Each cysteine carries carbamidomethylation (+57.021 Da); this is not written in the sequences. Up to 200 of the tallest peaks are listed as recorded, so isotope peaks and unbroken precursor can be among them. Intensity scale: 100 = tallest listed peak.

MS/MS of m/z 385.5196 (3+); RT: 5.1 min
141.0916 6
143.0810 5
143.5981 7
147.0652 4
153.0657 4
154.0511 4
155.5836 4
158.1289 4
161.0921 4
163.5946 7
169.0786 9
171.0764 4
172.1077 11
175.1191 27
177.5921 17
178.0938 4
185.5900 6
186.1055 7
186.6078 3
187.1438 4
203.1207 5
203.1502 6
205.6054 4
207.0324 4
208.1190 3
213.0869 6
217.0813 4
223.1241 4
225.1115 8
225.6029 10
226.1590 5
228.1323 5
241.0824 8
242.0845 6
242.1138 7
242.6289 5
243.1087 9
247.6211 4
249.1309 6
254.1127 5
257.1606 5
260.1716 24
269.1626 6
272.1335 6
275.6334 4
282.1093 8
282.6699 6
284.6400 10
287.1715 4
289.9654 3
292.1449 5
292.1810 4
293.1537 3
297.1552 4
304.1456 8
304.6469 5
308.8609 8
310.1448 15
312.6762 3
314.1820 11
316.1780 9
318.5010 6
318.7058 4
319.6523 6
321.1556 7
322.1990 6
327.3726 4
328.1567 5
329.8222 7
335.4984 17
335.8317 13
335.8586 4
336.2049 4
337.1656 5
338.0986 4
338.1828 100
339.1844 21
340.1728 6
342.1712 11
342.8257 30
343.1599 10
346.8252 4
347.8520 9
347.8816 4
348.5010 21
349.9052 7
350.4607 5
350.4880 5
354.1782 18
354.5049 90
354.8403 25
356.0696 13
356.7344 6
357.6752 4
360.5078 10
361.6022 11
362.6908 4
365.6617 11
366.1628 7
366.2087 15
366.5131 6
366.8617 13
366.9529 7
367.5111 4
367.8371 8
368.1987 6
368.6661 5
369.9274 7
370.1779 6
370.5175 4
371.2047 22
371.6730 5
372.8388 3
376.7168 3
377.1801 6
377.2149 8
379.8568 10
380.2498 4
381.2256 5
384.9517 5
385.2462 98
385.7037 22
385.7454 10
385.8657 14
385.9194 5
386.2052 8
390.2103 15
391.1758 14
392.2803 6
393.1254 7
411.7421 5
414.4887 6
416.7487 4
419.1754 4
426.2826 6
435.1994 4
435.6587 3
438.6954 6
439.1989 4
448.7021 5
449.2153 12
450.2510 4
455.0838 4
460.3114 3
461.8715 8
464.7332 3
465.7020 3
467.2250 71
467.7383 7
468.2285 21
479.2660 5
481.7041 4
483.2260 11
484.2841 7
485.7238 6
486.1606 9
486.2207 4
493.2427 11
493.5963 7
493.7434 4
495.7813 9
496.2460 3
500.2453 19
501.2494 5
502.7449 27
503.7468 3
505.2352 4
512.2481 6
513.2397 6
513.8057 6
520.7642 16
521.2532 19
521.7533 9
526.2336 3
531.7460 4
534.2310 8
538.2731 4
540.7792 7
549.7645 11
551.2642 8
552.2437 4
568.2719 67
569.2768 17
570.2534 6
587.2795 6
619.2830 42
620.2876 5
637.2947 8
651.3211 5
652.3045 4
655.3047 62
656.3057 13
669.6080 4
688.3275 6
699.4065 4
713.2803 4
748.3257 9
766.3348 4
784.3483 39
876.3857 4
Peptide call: K[GG]QESTEYR
Reliability: confident
Mods: a diglycine remnant of ubiquitin on K1 | Explained intensity: 31% | Bond coverage: 6 of 7 | Protein: Vimentin (VIM, P08670) | Measured neutral mass: 1153.537 Da | Order not shown by the fragments: K1-Q2
Peak identities: 175.1191 is y1, 177.5921 is b2-17^2+, 178.0938 is b2-17^2+ 13C, 186.1055 is b2^2+, 186.6078 is b2^2+ 13C, 225.1115 is y3-18^2+, 225.6029 is y3-17^2+, 242.1138 is b3-17^2+, 275.6334 is y4-18^2+, 284.6400 is y4^2+, 321.1556 is y2-17, 328.1567 is y5^2+, 338.1828 is y2, 339.1844 is y2 13C, 354.1782 is b2-17, 371.2047 is b2, 449.2153 is y3-18, 467.2250 is y3, 468.2285 is y3 13C, 500.2453 is b3, 501.2494 is b3 13C, 568.2719 is y4, 569.2768 is y4 13C, 570.2534 is b4-17, 587.2795 is b4, 637.2947 is y5-18, 655.3047 is y5, 656.3057 is y5 13C, 688.3275 is b5, 766.3348 is y6-18, 784.3483 is y6

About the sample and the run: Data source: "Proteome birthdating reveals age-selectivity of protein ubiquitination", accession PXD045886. The sample derives from Homo sapiens. Cell lysis in urea, trypsin or Lys-C digestion (S-Trap), optional Ke-GG antibody enrichment of ubiquitin remnant peptides or high-pH StageTip fractionation; nanoLC C18 120 min gradient on Orbitrap Fusion Lumos, DDA with 500K MS1 for NeuCode quantification. Experimental condition: treatment: vehicle (DMSO). Protease: trypsin. Fragment spectra were generated by HCD and measured on Orbitrap Fusion Lumos.